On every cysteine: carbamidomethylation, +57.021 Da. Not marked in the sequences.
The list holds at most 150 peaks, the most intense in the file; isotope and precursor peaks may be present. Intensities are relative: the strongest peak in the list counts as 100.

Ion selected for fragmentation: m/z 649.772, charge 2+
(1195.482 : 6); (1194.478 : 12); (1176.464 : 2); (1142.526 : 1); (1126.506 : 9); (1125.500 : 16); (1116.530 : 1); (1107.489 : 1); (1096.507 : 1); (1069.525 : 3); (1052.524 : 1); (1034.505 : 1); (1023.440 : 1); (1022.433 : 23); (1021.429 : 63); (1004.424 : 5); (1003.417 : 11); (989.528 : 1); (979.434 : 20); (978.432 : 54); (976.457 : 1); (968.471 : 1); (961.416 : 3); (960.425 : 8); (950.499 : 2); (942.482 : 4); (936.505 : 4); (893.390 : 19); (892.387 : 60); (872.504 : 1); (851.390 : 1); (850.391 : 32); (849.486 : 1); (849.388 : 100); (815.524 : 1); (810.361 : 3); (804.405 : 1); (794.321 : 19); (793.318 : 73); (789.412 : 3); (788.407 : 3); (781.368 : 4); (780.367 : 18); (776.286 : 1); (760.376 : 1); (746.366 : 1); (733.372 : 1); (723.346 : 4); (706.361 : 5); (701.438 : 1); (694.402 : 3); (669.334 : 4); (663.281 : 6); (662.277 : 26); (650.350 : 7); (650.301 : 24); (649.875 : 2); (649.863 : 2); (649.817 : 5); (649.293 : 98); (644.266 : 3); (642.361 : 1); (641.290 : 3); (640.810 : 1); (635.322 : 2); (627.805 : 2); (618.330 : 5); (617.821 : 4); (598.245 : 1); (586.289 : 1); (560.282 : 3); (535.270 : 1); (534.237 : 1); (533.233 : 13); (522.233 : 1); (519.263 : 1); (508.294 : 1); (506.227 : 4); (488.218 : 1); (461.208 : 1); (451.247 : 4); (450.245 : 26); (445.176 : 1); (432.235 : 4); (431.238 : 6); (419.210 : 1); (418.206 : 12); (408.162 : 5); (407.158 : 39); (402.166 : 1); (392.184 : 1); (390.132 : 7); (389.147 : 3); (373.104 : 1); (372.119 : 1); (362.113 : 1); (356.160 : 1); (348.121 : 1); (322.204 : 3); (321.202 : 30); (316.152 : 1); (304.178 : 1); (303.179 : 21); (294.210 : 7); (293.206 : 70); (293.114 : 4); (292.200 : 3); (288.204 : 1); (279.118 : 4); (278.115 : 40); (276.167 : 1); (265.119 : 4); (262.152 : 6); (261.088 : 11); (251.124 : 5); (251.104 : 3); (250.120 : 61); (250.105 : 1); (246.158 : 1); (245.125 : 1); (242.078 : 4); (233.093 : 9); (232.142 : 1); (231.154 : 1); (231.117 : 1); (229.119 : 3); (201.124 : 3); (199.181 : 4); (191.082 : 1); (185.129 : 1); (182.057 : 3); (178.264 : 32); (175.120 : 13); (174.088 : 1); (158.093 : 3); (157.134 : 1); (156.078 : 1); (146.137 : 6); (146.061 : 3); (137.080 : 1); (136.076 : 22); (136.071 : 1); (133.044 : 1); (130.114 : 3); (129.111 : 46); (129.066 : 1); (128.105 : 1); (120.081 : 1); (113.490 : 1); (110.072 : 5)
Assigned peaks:
175.120: y1
232.142: y2
303.179: y3
418.206: y4
533.233: y5
662.277: y6
793.318: y7
892.387: y8
1021.429: y9
278.115: b2
407.158: b3
506.227: b4
158.093: y1-NH3
644.266: y6-H2O
776.286: y7-NH3
1003.417: y9-H2O
261.088: b2-NH3
389.147: b3-H2O
390.132: b3-NH3
488.218: b4-H2O
250.120: a2
129.066: internal AG
201.124: internal EV-CO
229.119: internal EV
231.117: internal VM
265.119: internal YE-CO
293.114: internal YE
392.184: internal YEV
136.076: imm. Y
137.080: imm. Y isotope
251.124: a2 isotope
279.118: b2 isotope
408.162: b3 isotope
419.210: y4 isotope
534.237: y5 isotope
663.281: y6 isotope
794.321: y7 isotope
893.390: y8 isotope
1004.424: y9-H2O isotope
1022.433: y9 isotope
1023.440: y9 2nd isotope
Top hit: NYEVMEDDAGR (very high, 99%)
Matched intensity: 42%
From protein: Transglutaminase-like protein (RHE_CH03589, Q2K492)
Measured neutral mass: 1297.529 Da
Stretches of unproven order: N1-Y2

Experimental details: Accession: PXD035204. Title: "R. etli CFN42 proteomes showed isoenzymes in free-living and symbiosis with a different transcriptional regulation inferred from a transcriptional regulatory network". The sample was prepared from Rhizobium etli CFN 42. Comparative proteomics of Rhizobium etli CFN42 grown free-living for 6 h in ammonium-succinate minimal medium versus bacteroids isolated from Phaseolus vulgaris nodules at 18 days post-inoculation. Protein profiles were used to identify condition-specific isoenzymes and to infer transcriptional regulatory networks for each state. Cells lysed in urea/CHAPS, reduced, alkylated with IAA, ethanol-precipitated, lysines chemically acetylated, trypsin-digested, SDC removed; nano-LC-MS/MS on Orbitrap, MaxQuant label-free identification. Sample conditions: strain: CFN42; material: bacteroids from root nodules; setting: symbiosis with Phaseolus vulgaris; time: 18 days post-inoculation. Digested with trypsin. Instrument = LTQ; fragmentation = HCD.